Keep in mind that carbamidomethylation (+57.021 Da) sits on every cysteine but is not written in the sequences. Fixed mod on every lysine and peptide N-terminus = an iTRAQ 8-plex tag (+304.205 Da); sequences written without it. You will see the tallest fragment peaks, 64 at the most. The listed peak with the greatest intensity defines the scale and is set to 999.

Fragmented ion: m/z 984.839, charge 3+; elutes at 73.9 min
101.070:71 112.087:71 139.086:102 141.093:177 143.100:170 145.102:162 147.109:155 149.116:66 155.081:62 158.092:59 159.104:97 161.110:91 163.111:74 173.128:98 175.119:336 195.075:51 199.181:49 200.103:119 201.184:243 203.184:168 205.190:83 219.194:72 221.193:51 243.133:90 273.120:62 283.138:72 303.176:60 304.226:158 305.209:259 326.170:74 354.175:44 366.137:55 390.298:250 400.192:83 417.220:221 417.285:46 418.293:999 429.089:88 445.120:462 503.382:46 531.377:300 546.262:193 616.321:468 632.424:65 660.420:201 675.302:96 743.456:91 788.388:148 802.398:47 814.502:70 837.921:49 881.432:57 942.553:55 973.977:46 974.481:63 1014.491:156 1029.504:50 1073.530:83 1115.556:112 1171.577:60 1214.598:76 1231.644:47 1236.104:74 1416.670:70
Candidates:
1. ILEM(+15.99)AQANSAGISDTVSRLEENQR	99%
PTMs: oxidation on M4; Chemical formula: C114[13C]7H206N37[15N]O45S; Monoisotopic mass: 2951.4925 Da; Cleavages seen: 15 of 23; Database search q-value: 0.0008; From protein: Golgin subfamily A member 4 (Golga4, Q5U4E6); Observed mass: 2951.495 Da; Residues the ladder does not order: A5-Q6, A7-N8, G11-D14, T15-R18
Labelled peaks:
mz,ion
101.070,immonium Q
112.087,immonium R-NH3
158.092,y1-NH3
175.119,y1
200.103,AQ internal
243.133,LE internal
273.120,ANS internal
303.176,y2
305.209,intact tag
390.298,a1
400.192,y3-NH3
417.220,y3
418.293,b1
503.382,a2
531.377,b2
546.262,y4
616.321,y10^2
632.424,a3
660.420,b3
675.302,y5
743.456,b4-CH4SO
788.388,y6
802.398,y14^2
814.502,b5-CH4SO
837.921,y15^2
881.432,y16^2
942.553,b6-CH4SO
973.977,y18^2
974.481,y18^2 isotope
1014.491,y8-NH3
1029.504,y19-NH3^2
1073.530,y20^2
1214.598,y10-NH3
1231.644,y10
1416.670,y12-NH3

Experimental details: In terms of species, the sample is from Rattus rattus. Recorded for this sample: material: INS-1E insulinoma cells; strain: INS-1E. Enzyme: trypsin. These are HCD spectra acquired on LTQ Orbitrap Velos.